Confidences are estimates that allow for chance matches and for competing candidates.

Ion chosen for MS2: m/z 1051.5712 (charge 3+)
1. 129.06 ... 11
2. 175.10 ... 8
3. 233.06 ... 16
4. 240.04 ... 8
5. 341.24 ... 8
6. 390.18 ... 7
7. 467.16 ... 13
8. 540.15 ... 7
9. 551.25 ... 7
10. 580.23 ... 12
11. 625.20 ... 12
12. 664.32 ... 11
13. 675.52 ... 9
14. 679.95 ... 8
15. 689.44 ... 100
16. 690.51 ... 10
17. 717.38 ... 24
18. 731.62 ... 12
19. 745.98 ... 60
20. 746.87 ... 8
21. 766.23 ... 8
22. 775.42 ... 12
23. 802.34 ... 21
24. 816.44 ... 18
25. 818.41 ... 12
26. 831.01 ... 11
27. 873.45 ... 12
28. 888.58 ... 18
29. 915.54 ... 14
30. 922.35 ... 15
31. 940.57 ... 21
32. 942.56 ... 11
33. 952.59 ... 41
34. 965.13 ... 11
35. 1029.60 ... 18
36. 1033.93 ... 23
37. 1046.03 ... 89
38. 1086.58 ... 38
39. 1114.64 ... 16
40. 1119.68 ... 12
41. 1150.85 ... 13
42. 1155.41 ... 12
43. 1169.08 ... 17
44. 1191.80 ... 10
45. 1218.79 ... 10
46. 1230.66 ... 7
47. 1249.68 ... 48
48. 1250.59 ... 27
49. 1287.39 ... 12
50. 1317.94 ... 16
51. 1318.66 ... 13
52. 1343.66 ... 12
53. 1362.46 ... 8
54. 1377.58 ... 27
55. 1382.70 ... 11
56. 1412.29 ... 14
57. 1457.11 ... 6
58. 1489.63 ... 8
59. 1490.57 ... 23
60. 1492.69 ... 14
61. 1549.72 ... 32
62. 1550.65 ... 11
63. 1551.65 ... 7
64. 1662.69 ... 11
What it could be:
  FIEKPRHIEVQILGDKYGNVVHLYER (confidence 0.99)
Modified residues: none
Elemental formula: C145H226N40O39
Theoretical neutral mass: 3151.6931 Da
Mass error: -0.4 ppm
Share of listed intensity explained: 62%
Bonds covered: 16 of 25
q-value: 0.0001
Precursor neutral mass: 3151.692 Da
Peaks accounted for:
1. 129.06 ... 11 "?"
2. 175.10 ... 8 "y1"
3. 233.06 ... 16 "a2"
4. 240.04 ... 8 "?"
5. 341.24 ... 8 "?"
6. 390.18 ... 7 "b3"
7. 467.16 ... 13 "y3"
8. 540.15 ... 7 "?"
9. 551.25 ... 7 "?"
10. 580.23 ... 12 "y4"
11. 625.20 ... 12 "b10^2 or y10^2"
12. 664.32 ... 11 "?"
13. 675.52 ... 9 "?"
14. 679.95 ... 8 "?"
15. 689.44 ... 100 "b11^2 or y11^2"
16. 690.51 ... 10 "?"
17. 717.38 ... 24 "y5"
18. 731.62 ... 12 "?"
19. 745.98 ... 60 "b12^2"
20. 746.87 ... 8 "?"
21. 766.23 ... 8 "?"
22. 775.42 ... 12 "y13^2"
23. 802.34 ... 21 "b13^2"
24. 816.44 ... 18 "y6"
25. 818.41 ... 12 "?"
26. 831.01 ... 11 "b14^2"
27. 873.45 ... 12 "?"
28. 888.58 ... 18 "y15^2 or b15^2"
29. 915.54 ... 14 "y7"
30. 922.35 ... 15 "?"
31. 940.57 ... 21 "?"
32. 942.56 ... 11 "?"
33. 952.59 ... 41 "y16^2 or b16^2"
34. 965.13 ... 11 "y24^3"
35. 1029.60 ... 18 "y8"
36. 1033.93 ... 23 "b17^2"
37. 1046.03 ... 89 "?"
38. 1086.58 ... 38 "y9"
39. 1114.64 ... 16 "?"
40. 1119.68 ... 12 "b19^2"
41. 1150.85 ... 13 "?"
42. 1155.41 ... 12 "?"
43. 1169.08 ... 17 "b20^2"
44. 1191.80 ... 10 "y20^2"
45. 1218.79 ... 10 "b21^2"
46. 1230.66 ... 7 "?"
47. 1249.68 ... 48 "b10 or y10"
48. 1250.59 ... 27 "?"
49. 1287.39 ... 12 "b22^2"
50. 1317.94 ... 16 "?"
51. 1318.66 ... 13 "y22^2"
52. 1343.66 ... 12 "b23^2"
53. 1362.46 ... 8 "?"
54. 1377.58 ... 27 "y11"
55. 1382.70 ... 11 "y23^2"
56. 1412.29 ... 14 "?"
57. 1457.11 ... 6 "?"
58. 1489.63 ... 8 "b25^2"
59. 1490.57 ... 23 "?"
60. 1492.69 ... 14 "y12"
61. 1549.72 ... 32 "y13"
62. 1550.65 ... 11 "y13 isotope"
63. 1551.65 ... 7 "?"
64. 1662.69 ... 11 "?"

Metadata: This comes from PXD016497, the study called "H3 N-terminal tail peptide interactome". The origin of the sample is Xenopus laevis. Conditions of this sample: material: egg extract; extract: biotinylated H3.3 N-terminal tail peptide pull-down, streptavidin beads. Protein digestion was performed with trypsin. The measurements used Orbitrap Fusion as the mass spectrometer and HCD for fragmentation. MS2 resolution: low (0.5 m/z tolerance).